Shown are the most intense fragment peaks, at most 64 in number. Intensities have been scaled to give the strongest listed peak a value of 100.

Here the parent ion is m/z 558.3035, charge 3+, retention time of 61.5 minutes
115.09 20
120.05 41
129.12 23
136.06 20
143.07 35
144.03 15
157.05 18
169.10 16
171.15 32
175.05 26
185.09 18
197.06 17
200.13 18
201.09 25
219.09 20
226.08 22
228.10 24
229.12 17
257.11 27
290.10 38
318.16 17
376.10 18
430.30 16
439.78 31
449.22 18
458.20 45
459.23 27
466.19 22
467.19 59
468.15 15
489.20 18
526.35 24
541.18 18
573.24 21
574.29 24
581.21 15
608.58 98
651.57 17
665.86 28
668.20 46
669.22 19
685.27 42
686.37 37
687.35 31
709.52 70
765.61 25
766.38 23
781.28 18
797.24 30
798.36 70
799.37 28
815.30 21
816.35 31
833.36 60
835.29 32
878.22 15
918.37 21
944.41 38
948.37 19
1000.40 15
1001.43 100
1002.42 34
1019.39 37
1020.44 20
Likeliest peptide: AAISDPVALAEWSSKK
Assignment confidence: almost certain
Mods: none | Calculated mass: 1671.8832 Da | Error: +3.3 ppm | Explained intensity: 26% | Bonds covered: 9 of 15 | Residues the ladder does not order: P6-V7, A10-E11, S13-K16
Fragment annotation: 115.09 a2, 143.07 b2, 228.10 a3, 257.11 y2-H2O, 318.16 y5(2+), 449.22 y4, 458.20 b5, 608.58 y11(2+), 665.86 y12(2+), 709.52 y13(2+), 835.29 y7, 948.37 y8, 1019.39 y9, 1020.44 y9 M+1

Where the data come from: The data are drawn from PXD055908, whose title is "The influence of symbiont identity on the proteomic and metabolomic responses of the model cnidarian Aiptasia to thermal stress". The sample was taken from Exaiptasia diaphana. The sample: material: host tissue fraction (symbionts removed). Digest: trypsin. Spectra were recorded on Orbitrap Fusion Lumos using HCD fragmentation. Fragment tolerance: 0.5 m/z.